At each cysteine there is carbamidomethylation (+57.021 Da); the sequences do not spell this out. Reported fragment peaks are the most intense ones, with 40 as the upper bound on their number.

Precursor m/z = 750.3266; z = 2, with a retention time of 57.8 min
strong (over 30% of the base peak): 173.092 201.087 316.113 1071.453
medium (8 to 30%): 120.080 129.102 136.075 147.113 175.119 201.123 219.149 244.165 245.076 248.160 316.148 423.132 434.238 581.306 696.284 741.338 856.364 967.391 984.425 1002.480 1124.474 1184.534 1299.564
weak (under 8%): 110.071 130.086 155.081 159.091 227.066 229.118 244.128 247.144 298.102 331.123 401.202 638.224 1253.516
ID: AEDLSQDCFWTK
Match confidence: 0.99
Modifications: only the fixed ones | Molecular formula: C65H94N16O23S | Theoretical neutral mass: 1498.6398 Da | Mass error: -0.8 ppm | Explained intensity: 80% | Bond coverage: 10 of 11 | Organism: Homo sapiens | Neutral mass: 1498.639 Da | Order not fixed by the main ion series: A1-E2
What each peak is:
b3 316.113
y8 1071.453
b2 201.087
a2 173.092
y3 434.238
y6 856.364
F immonium 120.080
internal LS 201.123
y2 248.160
y5 741.338
y10 1299.564
y1 147.113
internal ED 245.076
y1-H2O 129.102
y7 984.425
y4 581.306
y9 1184.534
internal DCF 423.132
y7-NH3 967.391
internal DLS 316.148
W immonium 159.091
internal SQD 331.123
internal DL 229.118
internal ED-H2O 227.066
y1-NH3 130.086
b3-H2O 298.102

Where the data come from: Sample source (organism): Homo sapiens. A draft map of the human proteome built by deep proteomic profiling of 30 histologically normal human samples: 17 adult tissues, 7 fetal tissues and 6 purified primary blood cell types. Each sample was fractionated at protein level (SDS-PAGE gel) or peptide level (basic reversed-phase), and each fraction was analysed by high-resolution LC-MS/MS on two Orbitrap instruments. Experimental condition: clinical group: histologically normal; time: adult; material: B cells; extract: basic reversed-phase peptide fractionation; method: basic reversed-phase fractionation, LTQ Orbitrap Elite; fraction: 04. How were the ions fragmented? By HCD.